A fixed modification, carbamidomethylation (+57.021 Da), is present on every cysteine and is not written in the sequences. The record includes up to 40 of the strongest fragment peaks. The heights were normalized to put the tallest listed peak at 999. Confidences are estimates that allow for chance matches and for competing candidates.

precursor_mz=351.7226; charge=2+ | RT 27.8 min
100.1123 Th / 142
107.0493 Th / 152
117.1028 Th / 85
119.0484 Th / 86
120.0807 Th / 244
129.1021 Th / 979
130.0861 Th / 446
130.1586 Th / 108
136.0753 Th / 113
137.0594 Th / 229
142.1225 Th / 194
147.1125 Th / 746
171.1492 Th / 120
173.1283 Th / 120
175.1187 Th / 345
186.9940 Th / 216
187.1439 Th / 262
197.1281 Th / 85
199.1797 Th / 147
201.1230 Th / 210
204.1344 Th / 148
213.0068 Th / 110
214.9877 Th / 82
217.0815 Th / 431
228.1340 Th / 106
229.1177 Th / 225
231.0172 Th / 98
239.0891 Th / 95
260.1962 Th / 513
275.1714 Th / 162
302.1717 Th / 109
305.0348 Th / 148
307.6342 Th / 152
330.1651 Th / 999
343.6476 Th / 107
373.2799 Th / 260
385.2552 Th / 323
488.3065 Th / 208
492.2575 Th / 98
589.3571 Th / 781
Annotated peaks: 589.3571 y6, 201.1230 b2 +LS, 173.1283 a2
Peptide: LSLLSGL (prob. 0.45); LSILSGL (prob. 0.45)

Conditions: Species listed for the study: Mycobacterium tuberculosis and Homo sapiens. The sample: material: blood plasma; extract: FASP tryptic digest. Enzymatic digestion was performed using trypsin. Fragmentation by HCD; spectra measured on Q Exactive.